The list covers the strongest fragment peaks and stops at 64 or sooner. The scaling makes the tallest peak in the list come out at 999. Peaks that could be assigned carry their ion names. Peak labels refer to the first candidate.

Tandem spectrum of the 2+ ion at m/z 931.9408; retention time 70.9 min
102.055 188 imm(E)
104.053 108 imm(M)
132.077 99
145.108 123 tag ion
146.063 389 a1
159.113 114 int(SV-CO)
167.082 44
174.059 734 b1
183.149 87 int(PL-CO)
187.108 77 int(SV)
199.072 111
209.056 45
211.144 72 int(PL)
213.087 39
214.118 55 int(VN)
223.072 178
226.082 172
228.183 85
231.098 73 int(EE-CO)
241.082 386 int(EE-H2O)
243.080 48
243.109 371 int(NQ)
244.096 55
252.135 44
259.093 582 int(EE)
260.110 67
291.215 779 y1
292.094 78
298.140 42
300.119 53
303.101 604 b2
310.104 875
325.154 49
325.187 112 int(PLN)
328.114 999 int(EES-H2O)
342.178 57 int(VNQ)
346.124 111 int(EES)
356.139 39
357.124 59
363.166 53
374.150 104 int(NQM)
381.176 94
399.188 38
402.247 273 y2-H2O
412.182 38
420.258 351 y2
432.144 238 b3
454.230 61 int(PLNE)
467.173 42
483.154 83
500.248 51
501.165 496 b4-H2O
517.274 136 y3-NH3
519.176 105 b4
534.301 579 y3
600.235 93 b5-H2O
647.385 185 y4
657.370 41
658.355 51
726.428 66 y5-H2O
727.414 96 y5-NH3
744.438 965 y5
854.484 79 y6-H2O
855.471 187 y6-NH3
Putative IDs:
1. (+42.01)-MEESVNQMQPLNEK(+144.10)	0.99
Mods: acetylation on the N-terminus and an iTRAQ 4-plex tag on K14 | Monoisotopic mass: 1861.8672 Da | Mass error: -0.1 ppm | Bond coverage: 9 of 13 | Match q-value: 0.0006 | Protein match: RNA-binding protein RO60 (RO60, P10155) | Organism: Homo sapiens | Measured neutral mass: 1861.867 Da

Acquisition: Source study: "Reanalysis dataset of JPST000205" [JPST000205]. Sample origin: Homo sapiens. Conditions of this sample: strain: HCT116; material: cells; health: colorectal cancer; itraq mix: metastatic clone (116, 117) vs non-metastatic parent clone (114, 115). The proteins were cleaved with trypsin. Instrument: LTQ Orbitrap Velos.